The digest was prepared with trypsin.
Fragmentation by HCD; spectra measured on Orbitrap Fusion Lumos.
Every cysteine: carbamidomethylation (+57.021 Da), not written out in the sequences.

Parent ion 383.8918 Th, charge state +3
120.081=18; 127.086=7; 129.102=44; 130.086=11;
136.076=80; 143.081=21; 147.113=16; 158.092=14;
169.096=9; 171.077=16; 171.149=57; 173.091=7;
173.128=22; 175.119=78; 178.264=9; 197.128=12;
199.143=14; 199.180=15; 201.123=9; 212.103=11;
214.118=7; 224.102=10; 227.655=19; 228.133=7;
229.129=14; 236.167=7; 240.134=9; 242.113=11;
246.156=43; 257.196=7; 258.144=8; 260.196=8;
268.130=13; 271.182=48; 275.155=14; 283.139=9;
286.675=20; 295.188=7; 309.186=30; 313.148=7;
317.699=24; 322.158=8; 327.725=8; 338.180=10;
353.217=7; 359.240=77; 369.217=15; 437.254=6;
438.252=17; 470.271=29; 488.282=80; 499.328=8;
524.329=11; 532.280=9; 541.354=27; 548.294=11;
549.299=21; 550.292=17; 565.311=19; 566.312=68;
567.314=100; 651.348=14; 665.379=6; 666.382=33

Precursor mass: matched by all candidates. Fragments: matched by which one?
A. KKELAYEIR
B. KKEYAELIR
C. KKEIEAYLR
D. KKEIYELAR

KKEIYELAR, candidate D. b and y ions with a match: 6 for A, 6 for B, 6 for C and 8 for D.

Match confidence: confident, 99%
Matched peaks:
| m/z | ion |
|---|---|
| 136.076 | imm. Y |
| 488.282 | y4 |
| 175.119 | y1 |
| 359.240 | y3 |
| 129.102 | b2++ |
| 246.156 | y2 |
| 470.271 | y4-H2O |
| 369.217 | b3-NH3 |
| 651.348 | y5 |
| 229.129 | y2-NH3 |
| 158.092 | y1-NH3 |
| 499.328 | b4 |
| 257.196 | b2 |